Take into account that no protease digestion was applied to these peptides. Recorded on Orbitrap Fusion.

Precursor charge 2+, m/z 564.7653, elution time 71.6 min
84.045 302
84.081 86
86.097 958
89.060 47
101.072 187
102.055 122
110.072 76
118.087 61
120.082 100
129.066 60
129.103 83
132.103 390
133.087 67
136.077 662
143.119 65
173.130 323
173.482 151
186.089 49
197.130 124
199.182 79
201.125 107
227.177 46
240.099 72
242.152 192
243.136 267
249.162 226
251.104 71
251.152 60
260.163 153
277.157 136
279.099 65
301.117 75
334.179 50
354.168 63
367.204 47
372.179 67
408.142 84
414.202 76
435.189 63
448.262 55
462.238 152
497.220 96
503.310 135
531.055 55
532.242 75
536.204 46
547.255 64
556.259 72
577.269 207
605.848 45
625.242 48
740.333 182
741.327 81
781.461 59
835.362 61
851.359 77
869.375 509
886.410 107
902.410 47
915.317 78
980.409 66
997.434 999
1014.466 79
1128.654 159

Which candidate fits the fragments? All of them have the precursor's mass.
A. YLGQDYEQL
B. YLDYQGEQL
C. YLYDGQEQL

A

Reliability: 99%
Labelled peaks:
  84.045 imm. E-H2O
  86.097 imm. L/I
  101.072 imm. Q
  102.055 imm. E
  132.103 y1
  136.077 imm. Y
  186.089 internal GQ
  242.152 y2-H2O
  243.136 y2-NH3
  249.162 a2
  251.104 internal DY-CO
  260.163 y2
  277.157 b2
  279.099 internal DY
  301.117 internal GQD
  334.179 b3
  372.179 y3-NH3
  408.142 internal DYE
  414.202 internal LGQD
  462.238 b4
  536.204 internal QDYE
  556.259 precursor-NH3++
  577.269 b5
  740.333 b6
  851.359 b7-H2O
  869.375 b7
  980.409 b8-NH3
  997.434 b8